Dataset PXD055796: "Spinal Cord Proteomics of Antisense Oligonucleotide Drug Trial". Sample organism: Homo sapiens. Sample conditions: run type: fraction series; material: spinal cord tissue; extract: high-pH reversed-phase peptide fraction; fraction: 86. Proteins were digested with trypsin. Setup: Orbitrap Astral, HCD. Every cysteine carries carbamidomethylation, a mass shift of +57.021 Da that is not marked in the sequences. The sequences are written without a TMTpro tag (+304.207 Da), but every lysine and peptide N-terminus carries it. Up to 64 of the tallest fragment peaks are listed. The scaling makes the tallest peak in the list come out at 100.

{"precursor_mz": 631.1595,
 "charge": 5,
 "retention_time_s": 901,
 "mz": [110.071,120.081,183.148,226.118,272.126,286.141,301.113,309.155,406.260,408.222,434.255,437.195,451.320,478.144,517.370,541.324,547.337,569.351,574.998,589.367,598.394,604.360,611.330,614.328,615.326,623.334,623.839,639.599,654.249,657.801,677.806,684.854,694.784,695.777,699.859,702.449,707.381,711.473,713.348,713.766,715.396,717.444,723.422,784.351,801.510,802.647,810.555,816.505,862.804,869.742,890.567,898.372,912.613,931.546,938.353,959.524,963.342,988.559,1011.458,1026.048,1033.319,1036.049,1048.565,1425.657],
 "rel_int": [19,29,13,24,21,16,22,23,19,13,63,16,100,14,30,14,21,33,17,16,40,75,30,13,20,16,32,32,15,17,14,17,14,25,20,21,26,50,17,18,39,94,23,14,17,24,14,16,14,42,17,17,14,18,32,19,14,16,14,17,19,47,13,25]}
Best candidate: ELGLVDGQELAVADVTTPQTVLFK
Estimated probability: 90%
Mods: only the fixed ones; Precursor mass error: -2.0 ppm; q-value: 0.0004; Protein: NEDD8-activating enzyme E1 catalytic subunit (UBA3, Q8TBC4); Location: 435-458; Measured neutral mass: 3150.761 Da
Peak identities: y1 = 451.32, y2 = 598.39, y3 = 711.47, y4 = 810.56, b1 = 434.26, b2 = 547.34, b3 = 604.36, b4 = 717.44, b5 = 816.51, b6 = 931.55, b7 = 988.56, a1 = 406.26, int(VDG) = 272.13, int(VAD) = 286.14, int(DGQ) = 301.11, imm F = 120.08